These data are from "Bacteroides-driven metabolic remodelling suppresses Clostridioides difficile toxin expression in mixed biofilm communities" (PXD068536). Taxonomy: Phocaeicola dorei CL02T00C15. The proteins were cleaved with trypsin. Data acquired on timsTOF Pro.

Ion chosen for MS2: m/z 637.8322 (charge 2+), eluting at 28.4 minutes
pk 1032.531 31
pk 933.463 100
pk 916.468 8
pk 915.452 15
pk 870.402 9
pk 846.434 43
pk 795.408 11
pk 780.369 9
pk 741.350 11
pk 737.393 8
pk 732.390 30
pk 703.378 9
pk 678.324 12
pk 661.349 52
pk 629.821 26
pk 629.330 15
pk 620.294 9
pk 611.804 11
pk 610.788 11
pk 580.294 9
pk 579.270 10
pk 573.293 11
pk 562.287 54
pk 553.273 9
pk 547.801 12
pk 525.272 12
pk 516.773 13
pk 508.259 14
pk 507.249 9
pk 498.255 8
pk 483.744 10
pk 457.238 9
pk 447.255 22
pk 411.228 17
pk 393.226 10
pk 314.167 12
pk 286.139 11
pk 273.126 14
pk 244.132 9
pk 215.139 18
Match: ELVSNAVDATQK
Est. probability: 0.99
Precursor error: -1.2 ppm
Backbone bonds with an ion: 7 of 11
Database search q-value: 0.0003
Observed mass: 1273.650 Da
Residues whose order the peaks leave open: E1-L2, A9-K12
What each peak is: 933.463 -> y9, 562.287 -> y5, 661.349 -> y6, 846.434 -> y8, 1032.531 -> y10, 732.390 -> y7, 447.255 -> y4, 215.139 -> a2, 411.228 -> b4-H2O, 915.452 -> y9-H2O, 629.330 -> parent-NH3++, 508.259 -> y10-NH3++, 516.773 -> y10++, 525.272 -> b5-H2O, 286.139 -> internal AVD